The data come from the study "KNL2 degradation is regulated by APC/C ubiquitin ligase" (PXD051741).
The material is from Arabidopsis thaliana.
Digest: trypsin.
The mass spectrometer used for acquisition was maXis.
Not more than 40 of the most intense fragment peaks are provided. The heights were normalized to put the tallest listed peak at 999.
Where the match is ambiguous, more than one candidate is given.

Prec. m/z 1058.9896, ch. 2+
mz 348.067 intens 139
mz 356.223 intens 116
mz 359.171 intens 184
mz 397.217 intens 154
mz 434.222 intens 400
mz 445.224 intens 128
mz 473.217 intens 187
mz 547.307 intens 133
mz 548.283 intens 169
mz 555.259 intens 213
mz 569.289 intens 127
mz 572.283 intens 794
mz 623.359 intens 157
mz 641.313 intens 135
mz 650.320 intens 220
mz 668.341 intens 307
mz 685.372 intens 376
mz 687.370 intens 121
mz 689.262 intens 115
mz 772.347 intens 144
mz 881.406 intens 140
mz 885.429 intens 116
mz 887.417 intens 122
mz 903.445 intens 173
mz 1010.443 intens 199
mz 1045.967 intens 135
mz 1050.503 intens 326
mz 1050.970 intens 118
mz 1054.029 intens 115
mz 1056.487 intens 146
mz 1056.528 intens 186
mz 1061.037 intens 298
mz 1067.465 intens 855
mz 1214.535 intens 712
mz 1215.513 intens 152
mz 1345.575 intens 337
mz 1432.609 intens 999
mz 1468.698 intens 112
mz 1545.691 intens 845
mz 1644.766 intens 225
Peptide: LNNMVISMFGEC[Carbamidomethyl]SSITDAK (0.99)
Modified residues: carbamidomethylation on C12 | Formula: C88H145N23O31S3 | Precursor error: +0.4 ppm | Share of listed intensity explained: 70% | Measured neutral mass: 2115.965 Da | Residues the ladder does not order: L1-M4, C12-S14, T16-K19
Marked peaks:
y4: 434.22
y5: 547.31
y8: 881.41
y9: 1010.44
y10: 1067.47
y11: 1214.54
y12: 1345.58
y13: 1432.61
y14: 1545.69
y15: 1644.77
b4: 473.22
b5: 572.28
b6: 685.37
b8: 903.45
b9: 1050.50
b5-NH3: 555.26
b6-NH3: 668.34
b8-H2O: 885.43
a4: 445.22